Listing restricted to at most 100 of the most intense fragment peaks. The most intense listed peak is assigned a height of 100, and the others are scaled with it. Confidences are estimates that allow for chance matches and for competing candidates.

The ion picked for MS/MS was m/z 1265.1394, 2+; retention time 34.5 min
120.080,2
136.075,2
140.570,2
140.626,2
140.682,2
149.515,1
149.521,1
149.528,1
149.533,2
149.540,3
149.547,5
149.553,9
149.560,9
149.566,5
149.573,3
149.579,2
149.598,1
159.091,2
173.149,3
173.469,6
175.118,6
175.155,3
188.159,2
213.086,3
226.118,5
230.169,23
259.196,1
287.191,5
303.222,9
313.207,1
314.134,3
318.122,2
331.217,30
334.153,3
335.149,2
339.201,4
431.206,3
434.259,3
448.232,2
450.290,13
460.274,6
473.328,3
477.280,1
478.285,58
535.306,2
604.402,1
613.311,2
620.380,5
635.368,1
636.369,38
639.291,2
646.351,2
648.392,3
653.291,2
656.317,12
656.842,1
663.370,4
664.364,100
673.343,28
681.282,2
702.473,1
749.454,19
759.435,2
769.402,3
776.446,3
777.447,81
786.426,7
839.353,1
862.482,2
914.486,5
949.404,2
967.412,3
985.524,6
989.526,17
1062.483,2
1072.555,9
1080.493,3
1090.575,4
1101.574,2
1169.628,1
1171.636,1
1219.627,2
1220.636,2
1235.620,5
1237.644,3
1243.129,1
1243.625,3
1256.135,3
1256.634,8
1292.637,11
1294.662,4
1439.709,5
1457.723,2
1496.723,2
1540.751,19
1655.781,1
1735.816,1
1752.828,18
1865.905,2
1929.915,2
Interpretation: (tmt)-TFWLPDTFGYSAQLPQLC(cam)R
Assignment confidence: very strong, 99%
Mods: a TMT 6/10/11-plex tag on the N-terminus and carbamidomethylation on C18
Theoretical neutral mass: 2528.2725 Da
From protein: Alpha-mannosidase (CTHT_0067100, G0SGP6)
Residues: 399-417
Protein's organism: Chaetomium thermophilum
Residues the ladder does not order: P15-Q16
Assignments: b(3) 664.364, b(4) 777.447, b(2) 478.285, a(3) 636.369, b(1) 331.217, y(5) 673.343, cleaved tag 230.169, a(4) 749.454, y(13) 1540.751, y(15) 1752.828, b(6) 989.526, a(2) 450.290, y(5)-NH3 656.317, y(11) 1292.637, a(1) 303.222, y(9) 1072.555, precursor-NH3^2 1256.634, y(6) 786.426, y(1) 175.118, y(8) 985.524, b(2)-H2O 460.274, y(7) 914.486, y(10) 1235.620, internal PQ 226.118, y(12) 1439.709, b(7) 1090.575, internal QLP 339.201, b(9) 1294.662, precursor-H2O^2 1256.135, b(8) 1237.644, y(3)-NH3 431.206, internal PD 213.086, internal FW 334.153, internal PDT 314.134, y(6)-NH3 769.402, b(3)-H2O 646.351, y(2) 335.149, imm. Y 136.075, y(3) 448.232, b(4)-H2O 759.435, b(8)-H2O+i 1220.636, y(2)-NH3 318.122, b(8)-H2O 1219.627, b(10) 1457.723, internal PDTFGY 681.282, imm. W 159.091, y(16) 1865.905, imm. F 120.080, y(14) 1655.781, y(15)-NH3 1735.816

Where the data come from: Origin (species): Thermochaetoides thermophila. Sample conditions: strain: CGMCC 3.17990; material: mycelium; medium: CCM medium; time: 3 days growth; temperature: 30, 50 and 55 °C mixed in one TMT set; fraction: 13. The digesting enzyme was trypsin. The peptide ions were fragmented by HCD; the mass spectrometer was Q Exactive Plus.